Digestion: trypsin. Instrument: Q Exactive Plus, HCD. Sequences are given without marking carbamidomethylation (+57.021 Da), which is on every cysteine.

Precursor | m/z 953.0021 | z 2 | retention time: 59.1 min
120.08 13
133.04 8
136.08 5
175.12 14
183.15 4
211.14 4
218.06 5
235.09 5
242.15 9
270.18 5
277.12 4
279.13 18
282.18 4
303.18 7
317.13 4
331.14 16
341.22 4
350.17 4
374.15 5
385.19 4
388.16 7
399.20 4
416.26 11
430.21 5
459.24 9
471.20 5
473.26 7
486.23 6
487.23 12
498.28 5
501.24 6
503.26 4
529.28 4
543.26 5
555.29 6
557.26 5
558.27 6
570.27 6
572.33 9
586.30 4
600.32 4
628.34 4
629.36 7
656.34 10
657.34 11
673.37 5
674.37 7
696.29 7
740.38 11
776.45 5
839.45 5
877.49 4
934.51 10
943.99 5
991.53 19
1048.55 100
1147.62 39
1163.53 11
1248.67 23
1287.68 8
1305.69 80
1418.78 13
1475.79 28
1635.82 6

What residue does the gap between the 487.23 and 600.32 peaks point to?
The match is leucine or isoleucine (L/I): gap 113.09, residue mass 113.08.

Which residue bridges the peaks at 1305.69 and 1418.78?
The spacing of 113.09 matches leucine or isoleucine (L/I), whose residue mass is 113.08.

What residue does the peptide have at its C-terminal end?
Residue: arginine (R).

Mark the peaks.
175.12,y(1)
303.18,y(2)
416.26,y(3)
776.45,y(6)
877.49,y(7)
934.51,y(8)
991.53,y(9)
1048.55,y(10)
1147.62,y(11)
1248.67,y(12)
1305.69,y(13)
1418.78,y(14)
1475.79,y(15)
1635.82,y(16)
270.18,b(3)
430.21,b(4)
487.23,b(5)
600.32,b(6)
657.34,b(7)
1287.68,y(13)-H2O
740.38,b(8)-H2O
839.45,b(9)-H2O
459.24,a(5)
572.33,a(6)
943.99,prec-H2O^2
218.06,int(CG)
242.15,int(LQ)
331.14,int(GIC)
341.22,int(VLQ)
388.16,int(GICG)
120.08,imm(F)
133.04,imm(C(cam))

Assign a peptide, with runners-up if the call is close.
VGICGLGTVGGGTFNVLQR (confidence 99%)

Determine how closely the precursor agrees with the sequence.
The deviation from the calculated m/z of 953.0042 is -2.2 ppm.

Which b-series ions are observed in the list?
b3, b4, b5, b6 and b7.

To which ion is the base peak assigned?
m/z 1048.55: y(10), the last 10 residues (GGGTFNVLQR), charge 1+.